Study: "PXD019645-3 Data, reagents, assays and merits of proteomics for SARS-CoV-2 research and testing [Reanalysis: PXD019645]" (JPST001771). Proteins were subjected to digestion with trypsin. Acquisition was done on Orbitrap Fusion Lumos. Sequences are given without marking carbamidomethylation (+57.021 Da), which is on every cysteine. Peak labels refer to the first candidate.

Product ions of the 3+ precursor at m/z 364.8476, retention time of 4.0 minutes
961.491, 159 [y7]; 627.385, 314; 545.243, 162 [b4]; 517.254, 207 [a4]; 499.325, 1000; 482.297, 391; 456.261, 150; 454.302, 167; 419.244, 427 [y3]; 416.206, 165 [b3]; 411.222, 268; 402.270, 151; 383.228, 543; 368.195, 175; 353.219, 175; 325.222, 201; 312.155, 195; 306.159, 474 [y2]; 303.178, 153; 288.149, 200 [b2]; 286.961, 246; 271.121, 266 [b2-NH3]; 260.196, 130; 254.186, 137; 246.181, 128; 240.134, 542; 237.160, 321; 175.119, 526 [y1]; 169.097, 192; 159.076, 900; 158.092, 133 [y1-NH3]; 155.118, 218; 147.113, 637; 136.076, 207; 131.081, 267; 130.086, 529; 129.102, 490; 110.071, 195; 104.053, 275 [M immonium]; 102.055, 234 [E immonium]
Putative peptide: MRQEELMR [0.99]
Calculated monoisotopic mass: 1091.5216 Da
Error: -0.6 ppm
Matched intensity: 26%
Backbone bonds with an ion: 7 of 7
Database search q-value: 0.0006